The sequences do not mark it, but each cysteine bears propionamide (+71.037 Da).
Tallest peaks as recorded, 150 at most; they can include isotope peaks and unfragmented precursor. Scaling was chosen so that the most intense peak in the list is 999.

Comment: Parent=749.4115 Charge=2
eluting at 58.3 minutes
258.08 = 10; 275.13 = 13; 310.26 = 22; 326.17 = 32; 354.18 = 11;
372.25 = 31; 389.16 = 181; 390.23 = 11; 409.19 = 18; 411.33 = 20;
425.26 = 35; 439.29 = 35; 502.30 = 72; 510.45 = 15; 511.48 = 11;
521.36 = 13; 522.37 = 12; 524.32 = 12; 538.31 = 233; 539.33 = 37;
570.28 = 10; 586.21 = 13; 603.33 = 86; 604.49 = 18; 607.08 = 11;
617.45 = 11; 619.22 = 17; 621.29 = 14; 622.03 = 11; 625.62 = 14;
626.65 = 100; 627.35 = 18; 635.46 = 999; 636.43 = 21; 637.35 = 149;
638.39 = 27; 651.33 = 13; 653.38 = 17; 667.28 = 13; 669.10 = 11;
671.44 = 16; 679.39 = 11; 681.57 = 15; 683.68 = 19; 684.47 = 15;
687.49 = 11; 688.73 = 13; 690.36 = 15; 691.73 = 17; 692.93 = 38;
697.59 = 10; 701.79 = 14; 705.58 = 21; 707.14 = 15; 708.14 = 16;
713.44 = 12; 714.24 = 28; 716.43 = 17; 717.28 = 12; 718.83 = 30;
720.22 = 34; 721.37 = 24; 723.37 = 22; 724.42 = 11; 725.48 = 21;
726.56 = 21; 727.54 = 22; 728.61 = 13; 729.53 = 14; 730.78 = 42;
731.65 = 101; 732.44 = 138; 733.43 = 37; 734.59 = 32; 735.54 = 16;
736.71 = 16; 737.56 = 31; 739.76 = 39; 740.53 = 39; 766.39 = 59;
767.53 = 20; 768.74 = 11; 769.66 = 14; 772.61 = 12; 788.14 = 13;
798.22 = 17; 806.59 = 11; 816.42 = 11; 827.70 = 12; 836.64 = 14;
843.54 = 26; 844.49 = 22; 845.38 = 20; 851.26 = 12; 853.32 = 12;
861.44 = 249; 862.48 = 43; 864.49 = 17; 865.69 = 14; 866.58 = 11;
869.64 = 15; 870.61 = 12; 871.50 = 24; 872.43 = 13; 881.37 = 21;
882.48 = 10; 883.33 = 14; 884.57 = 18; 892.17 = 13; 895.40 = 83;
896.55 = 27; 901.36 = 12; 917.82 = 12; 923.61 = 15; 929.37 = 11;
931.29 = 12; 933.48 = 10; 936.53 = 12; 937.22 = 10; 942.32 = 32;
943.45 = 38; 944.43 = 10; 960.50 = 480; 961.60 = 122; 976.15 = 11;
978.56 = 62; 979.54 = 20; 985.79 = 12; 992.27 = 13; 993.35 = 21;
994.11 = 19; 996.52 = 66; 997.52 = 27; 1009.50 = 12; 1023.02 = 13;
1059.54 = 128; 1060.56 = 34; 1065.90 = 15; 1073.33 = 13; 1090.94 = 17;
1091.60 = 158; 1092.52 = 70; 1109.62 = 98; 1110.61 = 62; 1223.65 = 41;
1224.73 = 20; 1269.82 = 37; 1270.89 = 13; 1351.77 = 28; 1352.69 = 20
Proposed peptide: IDPLVVEETLNQK
Probability correct: 99%
Chemical formula: C66H112N16O23 | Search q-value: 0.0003 | Precursor neutral mass: 1496.808 Da | Residues whose order the peaks leave open: none
Fragment annotation:
- b3, 326.17
- y3-NH3, 372.25
- y3, 389.16
- y3 iso1, 390.23
- a4, 411.33
- b4, 439.29
- y4, 502.30
- b5, 538.31
- b5 iso1, 539.33
- y5, 603.33
- y5 iso1, 604.49
- y11++, 635.46
- b6, 637.35
- b6 iso1, 638.39
- y12++, 692.93
- y6, 732.44
- y6 iso1, 733.43
- b7, 766.39
- b7 iso1, 767.53
- y7, 861.44
- y7 iso1, 862.48
- b8, 895.40
- b8 iso1, 896.55
- y8-NH3, 943.45
- y8-NH3 iso1, 944.43
- y8, 960.50
- y8 iso1, 961.60
- b9-H2O, 978.56
- b9-H2O iso1, 979.54
- b9, 996.52
- b9 iso1, 997.52
- y9, 1059.54
- y9 iso1, 1060.56
- b10-H2O, 1091.60
- b10-H2O iso1, 1092.52
- b10, 1109.62
- b10 iso1, 1110.61
- b11, 1223.65
- b11 iso1, 1224.73
- y11, 1269.82
- y11 iso1, 1270.89
- b12, 1351.77
- b12 iso1, 1352.69

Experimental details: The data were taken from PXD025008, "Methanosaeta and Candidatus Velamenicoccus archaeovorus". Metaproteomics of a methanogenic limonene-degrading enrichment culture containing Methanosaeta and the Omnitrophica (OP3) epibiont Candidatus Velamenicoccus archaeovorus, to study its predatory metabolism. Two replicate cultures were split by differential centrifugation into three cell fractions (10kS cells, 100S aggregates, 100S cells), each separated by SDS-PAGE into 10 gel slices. The sample: run type: fraction series; organism: Methanosaeta and Candidatus Velamenicoccus archaeovorus (enrichment culture); material: cells; medium: methanogenic medium with limonene as carbon source; fraction: gel slice 02. The peptides result from digestion with trypsin. Fragmentation by CID; spectra measured on LTQ Orbitrap Velos. Fragments were measured at unit resolution, so match them within 0.5 m/z.